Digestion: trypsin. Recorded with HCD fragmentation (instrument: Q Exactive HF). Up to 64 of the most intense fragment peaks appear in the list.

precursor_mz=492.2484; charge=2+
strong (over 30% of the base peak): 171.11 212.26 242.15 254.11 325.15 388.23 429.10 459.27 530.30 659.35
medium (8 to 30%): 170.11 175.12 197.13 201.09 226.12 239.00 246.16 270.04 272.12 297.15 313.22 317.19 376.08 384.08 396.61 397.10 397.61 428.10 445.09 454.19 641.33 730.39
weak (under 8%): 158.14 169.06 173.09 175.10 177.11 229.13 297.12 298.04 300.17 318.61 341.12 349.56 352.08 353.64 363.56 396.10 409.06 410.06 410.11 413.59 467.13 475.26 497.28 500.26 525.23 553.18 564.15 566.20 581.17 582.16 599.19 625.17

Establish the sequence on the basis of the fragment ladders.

From precursor m/z 492.2484 and charge 2+, the neutral mass comes to 982.482 Da.

y ions read from the C-terminal end; the starting point is water plus a proton (19.018):
y1 175.12: +156.10 = R
y2 246.16: +71.04 = A
y3 317.19: +71.03 = A
y4 388.23: +71.04 = A
y5 459.27: +71.04 = A
y6 530.30: +71.03 = A
y7 659.35: +129.05 = E
y8 730.39: +71.04 = A
Step from the final y ion to the whole peptide (MH+): 253.10 = unidentified residues

We read the b series from the N-terminus, starting from a proton (1.007):
b ion 254.11: +253.10 = unidentified residues
b ion 325.15: +71.04 = A
b ion 454.19: +129.04 = E
b ion 525.23: +71.04 = A

What the steps support is <253.10>AEAAAAAR; they leave the rest open.

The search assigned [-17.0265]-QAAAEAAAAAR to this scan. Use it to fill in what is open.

253.10 = [-17.0265]-QAA (calculated 253.106)
Whole peptide: calculated 982.483 Da, measured 982.482.

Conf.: confident
Fragment ions: 173.09 int. AE-CO | 175.12 y1 | 201.09 int. AE | 226.12 a3 | 229.13 y2-NH3 | 246.16 y2 | 254.11 b3 | 272.12 int. AAE | 297.15 a4 | 300.17 y3-NH3 | 317.19 y3 | 325.15 b4 | 388.23 y4 | 454.19 b5 | 459.27 y5 | 525.23 b6 | 530.30 y6 | 641.33 y7-H2O | 659.35 y7 | 730.39 y8